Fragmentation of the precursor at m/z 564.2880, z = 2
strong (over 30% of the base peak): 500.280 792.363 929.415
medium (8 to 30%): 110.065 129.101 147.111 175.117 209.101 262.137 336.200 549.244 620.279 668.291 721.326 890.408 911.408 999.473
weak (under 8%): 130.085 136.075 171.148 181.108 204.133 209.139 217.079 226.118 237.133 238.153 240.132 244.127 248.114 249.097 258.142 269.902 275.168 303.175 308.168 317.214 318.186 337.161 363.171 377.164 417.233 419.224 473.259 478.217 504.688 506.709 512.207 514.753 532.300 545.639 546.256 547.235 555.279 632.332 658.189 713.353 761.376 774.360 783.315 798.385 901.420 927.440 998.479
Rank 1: VVHATAATDDK 99%
Mods: none
Calculated mass: 1126.5619 Da
Precursor error: -0.4 ppm
Explained intensity: 60%
Protein match: Transcription factor BTF3 (g.21428, A0A1B6GUD7)
Residues: 27-37
Order taken from the database: none
Explained peaks: 129.101: y1-H2O, 130.085: y1-NH3, 147.111: y1, 171.148: a2, 181.108: internal HA-CO, 209.101: internal HA, 209.139: internal VH-CO, 217.079: internal TD, 237.133: internal VH, 244.127: y2-H2O, 262.137: y2, 308.168: internal VHA, 318.186: b3-H2O, 336.200: b3, 377.164: y3, 478.217: y4, 514.753: y10^2+, 549.244: y5, 555.279: p-H2O^2+, 620.279: y6, 721.326: y7, 774.360: y8-H2O, 792.363: y8, 911.408: y9-H2O, 929.415: y9

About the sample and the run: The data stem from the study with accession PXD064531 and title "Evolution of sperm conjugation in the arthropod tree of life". Experimental condition: organism: Cuerna striata; material: spermatostyles (pooled from several males); extract: SDS-PAGE gel slice, in-gel tryptic digest; fraction: gel slice 4. Protein digestion was performed with trypsin. Instrument = Orbitrap Fusion Lumos.